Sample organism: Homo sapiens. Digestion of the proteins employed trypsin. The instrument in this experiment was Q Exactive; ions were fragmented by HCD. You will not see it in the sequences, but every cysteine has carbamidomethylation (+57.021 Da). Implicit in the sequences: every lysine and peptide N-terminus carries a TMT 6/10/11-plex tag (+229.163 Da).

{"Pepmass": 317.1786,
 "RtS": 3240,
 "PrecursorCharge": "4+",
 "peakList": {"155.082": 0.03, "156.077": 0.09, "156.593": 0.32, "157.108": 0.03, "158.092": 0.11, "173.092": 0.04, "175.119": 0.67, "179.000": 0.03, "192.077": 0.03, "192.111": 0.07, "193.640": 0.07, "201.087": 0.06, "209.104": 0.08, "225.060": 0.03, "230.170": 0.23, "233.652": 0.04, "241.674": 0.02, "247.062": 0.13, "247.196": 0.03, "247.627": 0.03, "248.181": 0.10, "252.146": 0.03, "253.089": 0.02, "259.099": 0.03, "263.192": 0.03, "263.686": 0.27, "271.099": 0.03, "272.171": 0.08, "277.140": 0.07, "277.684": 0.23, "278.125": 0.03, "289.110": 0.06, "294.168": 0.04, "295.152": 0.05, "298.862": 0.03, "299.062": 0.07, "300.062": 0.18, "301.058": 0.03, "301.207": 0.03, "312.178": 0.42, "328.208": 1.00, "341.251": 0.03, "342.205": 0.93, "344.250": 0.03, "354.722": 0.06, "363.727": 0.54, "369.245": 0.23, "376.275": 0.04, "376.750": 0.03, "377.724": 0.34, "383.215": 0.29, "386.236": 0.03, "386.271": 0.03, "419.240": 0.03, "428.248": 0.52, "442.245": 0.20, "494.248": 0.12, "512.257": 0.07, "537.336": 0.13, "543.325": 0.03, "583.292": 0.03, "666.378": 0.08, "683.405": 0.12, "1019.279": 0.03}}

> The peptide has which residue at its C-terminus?
Arginine, R.

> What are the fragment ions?
m/z 175.119: y1
m/z 312.178: y2
m/z 156.593: y2^2+
m/z 383.215: y3
m/z 192.111: y3^2+
m/z 512.257: y4
m/z 583.292: y5
m/z 386.271: b1
m/z 193.640: b1^2+
m/z 277.684: b3^2+
m/z 683.405: b4
m/z 342.205: b4^2+
m/z 377.724: b5^2+
m/z 442.245: b6^2+
m/z 157.108: y1-H2O
m/z 158.092: y1-NH3
m/z 294.168: y2-H2O
m/z 295.152: y2-NH3
m/z 494.248: y4-H2O
m/z 247.627: y4-H2O^2+
m/z 233.652: b2-NH3^2+
m/z 537.336: b3-NH3
m/z 666.378: b4-NH3
m/z 173.092: int(AE-CO)
m/z 201.087: int(AE)
m/z 209.104: int(AH)
m/z 230.170: whole tag

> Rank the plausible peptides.
- RPAEAEAHR [secure]

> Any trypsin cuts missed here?
Missed sites: 0.